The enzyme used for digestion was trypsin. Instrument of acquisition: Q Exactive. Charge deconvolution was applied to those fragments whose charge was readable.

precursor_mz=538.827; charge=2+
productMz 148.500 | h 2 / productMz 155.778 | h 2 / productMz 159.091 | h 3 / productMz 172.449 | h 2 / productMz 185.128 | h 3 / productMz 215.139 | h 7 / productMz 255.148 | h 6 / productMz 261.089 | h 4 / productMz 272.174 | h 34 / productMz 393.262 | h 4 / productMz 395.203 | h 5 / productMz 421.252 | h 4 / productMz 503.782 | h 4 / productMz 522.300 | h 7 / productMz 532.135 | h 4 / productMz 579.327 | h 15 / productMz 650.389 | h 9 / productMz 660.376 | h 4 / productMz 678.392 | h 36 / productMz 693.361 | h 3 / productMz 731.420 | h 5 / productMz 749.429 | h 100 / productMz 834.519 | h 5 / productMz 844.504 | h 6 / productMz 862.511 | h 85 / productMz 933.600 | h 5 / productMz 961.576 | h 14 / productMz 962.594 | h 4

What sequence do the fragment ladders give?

The precursor's neutral mass is 1075.639 Da, given m/z 538.827 and charge 2+.

The b-ion series, read from the N-terminus, with a start of 1.007 (one proton):
b2 185.128: +184.121 = perhaps A + L/I (order unknown)
b4 421.252: +236.124 = perhaps H + V (order unknown)
b5 522.300: +101.048 = T
b6 579.327: +57.027 = G
b7 678.392: +99.065 = V
b8 749.429: +71.037 = A
b9 862.511: +113.082 = L/I
b10 961.576: +99.065 = V
Gap from the last b ion to MH+ - H2O: 97.06 = P

These singly charged ions give only part of the sequence: (184.121 Da)(236.124 Da)TGVALVP. I and L are not distinguished.

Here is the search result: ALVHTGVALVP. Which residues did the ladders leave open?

184.121 = AL (calculated 184.121)
236.124 = VH (calculated 236.127)
Calculated mass 1075.639 Da; observed 1075.639 Da.

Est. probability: 99%
Peak assignments:
* 185.128 = b2
* 215.139 = y2
* 393.262 = a4
* 395.203 = internal-VHTG
* 421.252 = b4
* 522.300 = b5
* 579.327 = b6
* 660.376 = b7-H2O
* 678.392 = b7
* 731.420 = b8-H2O
* 749.429 = b8
* 834.519 = a9
* 844.504 = b9-H2O
* 862.511 = b9
* 961.576 = b10